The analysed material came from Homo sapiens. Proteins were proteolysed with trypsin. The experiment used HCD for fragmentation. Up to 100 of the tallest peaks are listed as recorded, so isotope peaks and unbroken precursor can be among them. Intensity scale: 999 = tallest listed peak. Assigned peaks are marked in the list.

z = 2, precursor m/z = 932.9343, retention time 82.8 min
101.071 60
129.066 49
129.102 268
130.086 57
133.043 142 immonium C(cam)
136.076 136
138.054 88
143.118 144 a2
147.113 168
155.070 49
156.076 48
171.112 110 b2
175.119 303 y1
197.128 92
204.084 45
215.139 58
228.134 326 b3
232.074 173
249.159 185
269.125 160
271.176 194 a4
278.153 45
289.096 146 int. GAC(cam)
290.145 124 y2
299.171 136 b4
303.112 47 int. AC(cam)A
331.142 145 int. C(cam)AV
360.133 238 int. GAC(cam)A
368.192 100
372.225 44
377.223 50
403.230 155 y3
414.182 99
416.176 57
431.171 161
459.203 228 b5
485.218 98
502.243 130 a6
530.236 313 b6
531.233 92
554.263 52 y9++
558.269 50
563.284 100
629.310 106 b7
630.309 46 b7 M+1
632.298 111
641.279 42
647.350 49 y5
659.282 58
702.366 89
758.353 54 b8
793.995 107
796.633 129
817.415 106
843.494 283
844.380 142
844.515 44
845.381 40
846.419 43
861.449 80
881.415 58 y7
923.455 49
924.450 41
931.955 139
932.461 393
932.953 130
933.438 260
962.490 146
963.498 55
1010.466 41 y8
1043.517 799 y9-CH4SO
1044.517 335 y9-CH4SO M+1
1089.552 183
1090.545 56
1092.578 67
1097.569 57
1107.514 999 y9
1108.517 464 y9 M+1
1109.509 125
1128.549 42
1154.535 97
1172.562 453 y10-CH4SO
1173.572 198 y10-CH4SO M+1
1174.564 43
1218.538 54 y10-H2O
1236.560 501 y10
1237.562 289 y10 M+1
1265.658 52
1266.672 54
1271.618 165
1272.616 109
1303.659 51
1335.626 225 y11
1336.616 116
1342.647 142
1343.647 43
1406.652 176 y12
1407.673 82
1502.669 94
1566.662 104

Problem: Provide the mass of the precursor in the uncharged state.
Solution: Multiplying (m/z − 1.00728) by 2 gives a neutral mass of 1863.854 Da.

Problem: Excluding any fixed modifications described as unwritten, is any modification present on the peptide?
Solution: Yes; carbamidomethylation on C5 and oxidation on M12.

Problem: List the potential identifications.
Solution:
  AVGAC(cam)AVEPESM(ox)MIIDR, probable
Looks chimeric with: GDKDGSLEVTGQLGEVMK [z=2] - 147.113 y1, 278.153 y2, 377.223 y3, 416.176 b4, 563.284 y5, 861.449 y8